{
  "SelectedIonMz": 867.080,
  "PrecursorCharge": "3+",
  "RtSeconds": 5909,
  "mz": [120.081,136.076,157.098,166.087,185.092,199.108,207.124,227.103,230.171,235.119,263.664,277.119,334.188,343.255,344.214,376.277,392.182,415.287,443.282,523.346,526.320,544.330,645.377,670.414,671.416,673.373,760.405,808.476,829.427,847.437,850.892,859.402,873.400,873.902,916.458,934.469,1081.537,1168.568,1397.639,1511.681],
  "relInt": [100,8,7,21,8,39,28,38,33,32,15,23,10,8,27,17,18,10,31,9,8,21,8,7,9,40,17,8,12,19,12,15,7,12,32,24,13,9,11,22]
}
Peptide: [+229.1629]-NVTESSSFSGGDNPHVLYSPEF, 0.99
Matched intensity: 87% | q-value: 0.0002 | Protein: Myelin-associated glycoprotein (Mag, P20917) | Residues: 541-562 | Termini: one end was not made by the enzyme
Peak assignments:
m/z 120.081: immonium F
m/z 673.373: b4
m/z 199.108: int PE-CO
m/z 227.103: int PE
m/z 230.171: intact tag
m/z 235.119: int PH
m/z 916.458: b7-H2O
m/z 443.282: b2
m/z 207.124: int PH-CO
m/z 344.214: b1
m/z 934.469: b7
m/z 277.119: y2-H2O
m/z 1511.681: b13
m/z 544.330: b3
m/z 166.087: y1
m/z 847.437: b6
m/z 392.182: y3
m/z 760.405: b5
m/z 1081.537: b8
m/z 829.427: b6-H2O
m/z 873.902: b15++ 13C
m/z 1397.639: b12
m/z 334.188: int PHV
m/z 415.287: a2
m/z 1168.568: b9
m/z 136.076: immonium Y
m/z 645.377: a4
m/z 185.092: int SP
m/z 526.320: b3-H2O
m/z 873.400: b15++
m/z 157.098: int SP-CO

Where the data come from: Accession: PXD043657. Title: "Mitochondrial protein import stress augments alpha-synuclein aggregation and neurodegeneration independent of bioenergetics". Organism: Mus musculus. Sample conditions: material: spinal cord, Triton X-100 insoluble fraction; extract: 0.5% Triton X-100 insoluble fraction. The proteins had been digested by trypsin. Spectra were acquired on Orbitrap Fusion Lumos.